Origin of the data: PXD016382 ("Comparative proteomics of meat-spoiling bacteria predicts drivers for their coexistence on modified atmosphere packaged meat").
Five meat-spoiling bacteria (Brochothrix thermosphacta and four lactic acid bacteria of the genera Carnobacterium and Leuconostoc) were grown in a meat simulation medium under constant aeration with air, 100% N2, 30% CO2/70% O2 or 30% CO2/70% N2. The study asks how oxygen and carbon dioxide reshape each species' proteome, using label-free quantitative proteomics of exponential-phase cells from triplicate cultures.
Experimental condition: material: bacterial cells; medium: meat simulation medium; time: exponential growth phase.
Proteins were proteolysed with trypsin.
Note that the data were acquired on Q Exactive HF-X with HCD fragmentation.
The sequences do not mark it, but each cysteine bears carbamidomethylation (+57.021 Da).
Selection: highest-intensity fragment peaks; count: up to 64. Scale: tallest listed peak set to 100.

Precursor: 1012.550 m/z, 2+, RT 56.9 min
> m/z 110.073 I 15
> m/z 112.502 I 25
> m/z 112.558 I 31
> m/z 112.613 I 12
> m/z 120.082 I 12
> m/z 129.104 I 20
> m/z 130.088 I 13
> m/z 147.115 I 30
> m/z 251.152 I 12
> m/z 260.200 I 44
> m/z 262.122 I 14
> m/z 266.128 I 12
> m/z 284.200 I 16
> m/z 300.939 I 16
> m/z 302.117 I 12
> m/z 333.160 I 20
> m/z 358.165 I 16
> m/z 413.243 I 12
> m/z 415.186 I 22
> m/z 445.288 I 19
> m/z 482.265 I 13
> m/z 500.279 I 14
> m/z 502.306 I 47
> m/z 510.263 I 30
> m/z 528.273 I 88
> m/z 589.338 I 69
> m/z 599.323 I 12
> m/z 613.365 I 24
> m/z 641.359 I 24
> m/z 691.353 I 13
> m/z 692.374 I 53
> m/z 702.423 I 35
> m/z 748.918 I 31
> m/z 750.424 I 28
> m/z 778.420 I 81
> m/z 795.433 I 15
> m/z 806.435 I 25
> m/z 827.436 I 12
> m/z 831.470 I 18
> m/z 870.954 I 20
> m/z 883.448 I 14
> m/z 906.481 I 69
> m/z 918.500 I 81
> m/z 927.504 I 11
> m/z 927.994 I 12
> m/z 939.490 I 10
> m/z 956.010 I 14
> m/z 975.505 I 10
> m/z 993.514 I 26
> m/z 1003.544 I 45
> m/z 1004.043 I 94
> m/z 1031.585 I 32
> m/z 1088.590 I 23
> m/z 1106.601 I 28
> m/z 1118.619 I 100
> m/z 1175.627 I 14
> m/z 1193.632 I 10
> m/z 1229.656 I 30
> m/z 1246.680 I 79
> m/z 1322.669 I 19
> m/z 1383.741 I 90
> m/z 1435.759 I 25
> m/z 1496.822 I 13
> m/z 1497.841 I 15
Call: LGIEDIHQSISELSGGQLK - 0.99
Modifications: none; Formula: C87H146N24O31; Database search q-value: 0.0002; Species: Brochothrix thermosphacta; Measured neutral mass: 2023.085 Da
Assignments: 110.073: imm(H); 129.104: y1-H2O+; 130.088: y1-NH3+; 147.115: y1+; 251.152: internal-IH; 260.200: y2+; 266.128: internal-HQ; 284.200: b3+; 358.165: internal-IED; 413.243: b4+; 415.186: internal-GIED; 500.279: a5+; 502.306: y5+; 510.263: b5-H2O+; 528.273: b5+; 589.338: y6+; 613.365: a6+; 641.359: b6+; 692.374: y13++; 702.423: y7+; 748.918: y14++; 750.424: a7+; 778.420: b7+; 806.435: y15++; 831.470: y8+; 870.954: y16++; 906.481: b8+; 918.500: y9+; 927.504: y17++; 939.490: b18++; 956.010: y18++; 975.505: b9-H2O+; 993.514: b9+; 1003.544: prec-H2O++; 1004.043: prec-NH3++; 1031.585: y10+; 1088.590: b10-H2O+; 1106.601: b10+; 1118.619: y11+; 1175.627: b11-H2O+; 1193.632: b11+; 1229.656: y12-NH3+; 1246.680: y12+; 1322.669: b12+; 1383.741: y13+; 1435.759: b13+; 1496.822: y14+